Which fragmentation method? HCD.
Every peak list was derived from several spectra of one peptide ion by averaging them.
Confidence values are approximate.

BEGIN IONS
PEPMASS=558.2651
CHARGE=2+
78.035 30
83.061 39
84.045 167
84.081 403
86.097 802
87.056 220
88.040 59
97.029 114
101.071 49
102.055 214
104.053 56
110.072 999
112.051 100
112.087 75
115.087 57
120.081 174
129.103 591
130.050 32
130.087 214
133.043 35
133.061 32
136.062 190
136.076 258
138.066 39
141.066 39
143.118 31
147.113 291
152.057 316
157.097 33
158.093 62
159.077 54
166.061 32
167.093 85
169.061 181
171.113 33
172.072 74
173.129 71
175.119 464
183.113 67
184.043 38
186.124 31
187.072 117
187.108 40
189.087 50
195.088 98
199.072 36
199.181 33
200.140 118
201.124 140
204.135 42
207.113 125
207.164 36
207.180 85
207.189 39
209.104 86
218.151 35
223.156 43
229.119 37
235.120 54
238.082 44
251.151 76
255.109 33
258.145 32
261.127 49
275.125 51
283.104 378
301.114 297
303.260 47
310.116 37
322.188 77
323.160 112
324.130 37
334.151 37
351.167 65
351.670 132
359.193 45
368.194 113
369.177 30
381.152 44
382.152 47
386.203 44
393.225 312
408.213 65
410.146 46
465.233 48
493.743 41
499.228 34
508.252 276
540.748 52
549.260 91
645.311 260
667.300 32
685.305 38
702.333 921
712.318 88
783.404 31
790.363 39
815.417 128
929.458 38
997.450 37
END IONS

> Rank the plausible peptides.
EGNIGHDAFR (99%)

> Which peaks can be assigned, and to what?
y1: 175.119
y2: 322.188
y3: 393.225
y4: 508.252
y5: 645.311
y5++: 323.160
y6: 702.333
y6++: 351.670
y7: 815.417
y7++: 408.213
y8: 929.458
y8++: 465.233
y9++: 493.743
b2: 187.072
b3: 301.114
y1-NH3: 158.093
y6-NH3: 685.305
b2-H2O: 169.061
b3-H2O: 283.104
a1: 102.055
a2: 159.077
prec-H2O++: 549.260
internal IG-CO: 143.118
internal GH-CO: 167.093
internal IG: 171.113
internal GN: 172.072
internal GH: 195.088
internal GHD: 310.116
internal HDA: 324.130
internal GHDA: 381.152
immonium E-H2O: 84.045
immonium L/I: 86.097
immonium N: 87.056
immonium D: 88.040
immonium H: 110.072
immonium R-NH3: 112.087
immonium F: 120.081

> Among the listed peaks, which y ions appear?
y1, y2, y3, y4, y5, y6, y7, y8 and y9.

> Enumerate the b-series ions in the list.
b2 and b3.